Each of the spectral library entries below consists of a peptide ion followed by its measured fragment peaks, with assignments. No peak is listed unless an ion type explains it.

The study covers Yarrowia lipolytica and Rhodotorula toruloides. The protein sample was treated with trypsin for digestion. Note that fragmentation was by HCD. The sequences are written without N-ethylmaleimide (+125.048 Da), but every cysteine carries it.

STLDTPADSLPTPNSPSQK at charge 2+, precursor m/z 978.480
171.076/34 "b2-H2O"
189.086/107 "b2"
217.081/106 "int. DT"
284.123/163 "int. PAD"
284.160/134 "b3-H2O"
302.171/30 "b3"
312.154/48 "int. TLD-H2O"
330.166/161 "int. TLD"
385.171/58 "int. DTPA"
399.185/36 "b4-H2O"
417.198/140 "b4"
459.256/205 "y4"
484.239/78 "int. PADSL"
500.233/98 "b5-H2O"
518.246/233 "b5"
546.289/88 "y5"
611.280/35 "int. PNSPSQ"
711.353/60 "y14-NH3++"
719.863/77 "y14++"
757.384/492 "y7"
870.389/54 "b9-H2O"
888.389/56 "b9"
937.471/85 "y9-H2O"
938.466/128 "y9-NH3"
955.483/999 "y9"
969.976/80 "precursor-NH3++"
983.466/85 "b10-H2O"
1001.480/58 "b10"
1002.479/67 "b10 iso1"
1068.571/147 "y10"
1155.597/91 "y11"
1341.677/45 "y13"
1421.703/64 "y14-NH3"
1438.717/363 "y14"
Confidence in the match: very high

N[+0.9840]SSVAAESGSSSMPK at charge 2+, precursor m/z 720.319
129.101/93 "y1-H2O"
130.086/44 "y1-NH3"
147.112/161 "y1"
159.112/43 "int. SV-CO"
187.107/35 "int. SV"
244.165/239 "y2"
272.087/367 "b3-H2O"
290.098/81 "b3"
361.172/66 "a4"
371.155/241 "b4-H2O"
375.206/50 "y3"
389.166/43 "b4"
432.209/58 "a5"
442.193/91 "b5-H2O"
460.204/83 "b5"
513.227/38 "b6-H2O"
531.241/60 "b6"
549.271/51 "y5"
636.301/35 "y6"
693.323/135 "y7"
780.355/331 "y8"
909.397/451 "y9"
978.403/137 "b11"
980.434/666 "y10"
1033.454/43 "y11-H2O"
1051.471/999 "y11"
1150.543/90 "y12"
Confidence in the match: very high